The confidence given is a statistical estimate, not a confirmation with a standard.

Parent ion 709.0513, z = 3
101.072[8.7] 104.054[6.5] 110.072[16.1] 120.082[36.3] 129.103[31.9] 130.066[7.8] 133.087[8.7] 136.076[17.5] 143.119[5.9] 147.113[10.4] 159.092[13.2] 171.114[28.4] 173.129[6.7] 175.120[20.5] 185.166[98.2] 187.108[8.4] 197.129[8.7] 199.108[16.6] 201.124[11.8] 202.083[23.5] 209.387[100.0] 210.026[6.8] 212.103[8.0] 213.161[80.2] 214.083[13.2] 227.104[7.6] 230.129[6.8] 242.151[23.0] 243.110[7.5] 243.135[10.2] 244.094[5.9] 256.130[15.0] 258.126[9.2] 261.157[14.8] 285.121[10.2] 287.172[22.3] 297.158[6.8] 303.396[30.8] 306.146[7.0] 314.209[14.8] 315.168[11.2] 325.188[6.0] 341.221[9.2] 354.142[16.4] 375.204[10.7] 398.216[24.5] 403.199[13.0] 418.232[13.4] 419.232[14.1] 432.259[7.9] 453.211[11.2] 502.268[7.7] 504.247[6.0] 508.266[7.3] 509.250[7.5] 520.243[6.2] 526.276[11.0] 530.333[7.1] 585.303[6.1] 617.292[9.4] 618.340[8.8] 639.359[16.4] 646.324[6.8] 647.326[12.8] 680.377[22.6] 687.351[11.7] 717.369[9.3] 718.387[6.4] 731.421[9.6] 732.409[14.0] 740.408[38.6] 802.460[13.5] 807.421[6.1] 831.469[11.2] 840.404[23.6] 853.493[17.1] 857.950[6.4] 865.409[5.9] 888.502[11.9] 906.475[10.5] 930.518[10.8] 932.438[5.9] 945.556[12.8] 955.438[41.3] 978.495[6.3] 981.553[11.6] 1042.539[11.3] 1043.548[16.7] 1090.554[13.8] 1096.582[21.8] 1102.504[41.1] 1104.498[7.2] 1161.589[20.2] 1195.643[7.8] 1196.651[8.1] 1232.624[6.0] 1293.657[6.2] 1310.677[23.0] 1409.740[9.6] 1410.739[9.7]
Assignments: {"101.072": "imm Q", "110.072": "imm H", "120.082": "imm F", "129.103": "y1-H2O", "147.113": "y1", "185.166": "a2", "213.161": "b2", "256.130": "internal PTG", "261.157": "y2", "306.146": "internal TGF", "314.209": "b3", "398.216": "y3", "403.199": "internal PTGF", "502.268": "internal PTGFV", "508.266": "y4-H2O", "509.250": "y4-NH3", "526.276": "y4", "617.292": "internal PTGFVD", "639.359": "y5", "647.326": "y11-NH3 2+", "740.408": "y6", "807.421": "y14 2+", "853.493": "y7", "857.950": "y15 2+", "906.475": "y16 2+", "981.553": "y8", "1096.582": "y9", "1195.643": "y10", "1196.651": "y10 iso1", "1293.657": "y11-NH3", "1310.677": "y11", "1409.740": "y12", "1410.739": "y12 iso1"}
Peptide: LVTPTGFVDVDQLTLQHNK (99%)
Formula: C95H153N25O30; Calculated mass: 2124.1215 Da; Error: +5.0 ppm; Matched intensity: 40%; Bond coverage: 16 of 18; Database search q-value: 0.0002; Protein's organism: Drosophila melanogaster; Precursor neutral mass: 2124.132 Da

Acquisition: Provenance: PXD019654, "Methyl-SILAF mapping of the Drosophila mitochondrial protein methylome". The sample derives from Drosophila melanogaster. The peptides come from proteins digested with trypsin. Frag. method: HCD.